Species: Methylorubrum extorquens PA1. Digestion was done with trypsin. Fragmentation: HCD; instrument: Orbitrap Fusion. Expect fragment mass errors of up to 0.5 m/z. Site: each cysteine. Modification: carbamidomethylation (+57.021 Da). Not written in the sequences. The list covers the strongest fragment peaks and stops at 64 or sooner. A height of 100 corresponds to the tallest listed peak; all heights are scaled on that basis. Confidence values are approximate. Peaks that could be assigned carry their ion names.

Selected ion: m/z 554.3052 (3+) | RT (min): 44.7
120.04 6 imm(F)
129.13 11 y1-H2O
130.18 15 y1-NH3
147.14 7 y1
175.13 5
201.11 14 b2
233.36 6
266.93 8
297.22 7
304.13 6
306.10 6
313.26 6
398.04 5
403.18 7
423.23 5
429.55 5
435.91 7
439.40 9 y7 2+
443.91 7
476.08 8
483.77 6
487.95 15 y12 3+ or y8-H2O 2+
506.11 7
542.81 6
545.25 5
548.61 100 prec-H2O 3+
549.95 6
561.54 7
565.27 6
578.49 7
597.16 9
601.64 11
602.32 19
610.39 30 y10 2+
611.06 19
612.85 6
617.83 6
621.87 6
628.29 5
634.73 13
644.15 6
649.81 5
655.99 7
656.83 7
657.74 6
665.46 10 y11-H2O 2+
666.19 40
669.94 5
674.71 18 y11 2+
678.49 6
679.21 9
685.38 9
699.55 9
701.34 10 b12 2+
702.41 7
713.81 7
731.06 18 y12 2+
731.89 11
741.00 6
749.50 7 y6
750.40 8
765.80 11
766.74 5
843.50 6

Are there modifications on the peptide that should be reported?
No reportable modification.

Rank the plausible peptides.
* EALQNLDKDRAFLK (0.99)

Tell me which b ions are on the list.
b2 and b12.

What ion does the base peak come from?
m/z 548.61 is prec-H2O 3+: the whole peptide after loss of water.

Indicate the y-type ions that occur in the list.
y1, y6, y7, y10, y11 and y12.

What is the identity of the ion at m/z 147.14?
Ion: y1. m/z: 147.14. Corresponds to the last residue (K), charge 1+.